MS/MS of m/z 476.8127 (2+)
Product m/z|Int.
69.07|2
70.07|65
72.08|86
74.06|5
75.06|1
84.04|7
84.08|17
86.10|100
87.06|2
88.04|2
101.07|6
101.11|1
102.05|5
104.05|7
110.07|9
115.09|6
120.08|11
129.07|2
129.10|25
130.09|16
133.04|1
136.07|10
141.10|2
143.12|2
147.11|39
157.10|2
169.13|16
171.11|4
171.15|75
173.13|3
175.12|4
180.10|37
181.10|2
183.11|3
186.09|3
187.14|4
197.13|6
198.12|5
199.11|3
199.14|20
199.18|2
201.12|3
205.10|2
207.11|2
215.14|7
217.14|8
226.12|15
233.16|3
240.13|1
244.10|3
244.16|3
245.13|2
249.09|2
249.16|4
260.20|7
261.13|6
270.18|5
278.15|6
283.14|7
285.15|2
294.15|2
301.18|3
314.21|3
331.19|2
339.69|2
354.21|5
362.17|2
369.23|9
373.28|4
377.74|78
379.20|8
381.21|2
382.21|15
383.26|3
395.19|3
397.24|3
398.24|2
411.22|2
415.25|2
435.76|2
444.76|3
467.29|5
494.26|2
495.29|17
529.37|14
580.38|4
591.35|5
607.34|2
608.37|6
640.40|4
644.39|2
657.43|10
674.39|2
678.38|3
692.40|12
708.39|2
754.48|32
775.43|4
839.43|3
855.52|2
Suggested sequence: VVPQGVLIK [high]
PTMs: none
Formula: C45H81N11O11
Calculated mass: 951.6117 Da
Mass error: -0.9 ppm
Bond coverage: 6 of 8
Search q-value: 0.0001
Measured neutral mass: 951.611 Da
Residues the ladder does not order: G5-V6
Annotated peaks:
70.07  immonium P
72.08  immonium V
84.04  immonium Q-NH3
84.08  immonium K-NH3
86.10  immonium L/I
101.07  immonium Q
101.11  immonium K
129.10  y1-H2O
130.09  y1-NH3
147.11  y1
157.10  internal GV
169.13  internal VP-CO
171.15  a2
186.09  internal QG
197.13  internal VP
198.12  internal PQ-CO
199.14  b2
226.12  internal PQ
260.20  y2
270.18  internal GVL
283.14  internal PQG
285.15  internal QGV
369.23  y7-NH3++
373.28  y3
377.74  y7++
382.21  internal VPQG
383.26  internal GVLI
398.24  internal QGVL
495.29  internal PQGVL
529.37  y5
608.37  internal PQGVLI
640.40  y6-NH3
657.43  y6
754.48  y7

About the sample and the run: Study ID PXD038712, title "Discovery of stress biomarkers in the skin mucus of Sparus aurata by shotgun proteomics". The sample under study is from Sparus aurata. The sample: material: skin mucus; treatment: hypoxia. Digestion enzyme: trypsin. Spectra from Q Exactive.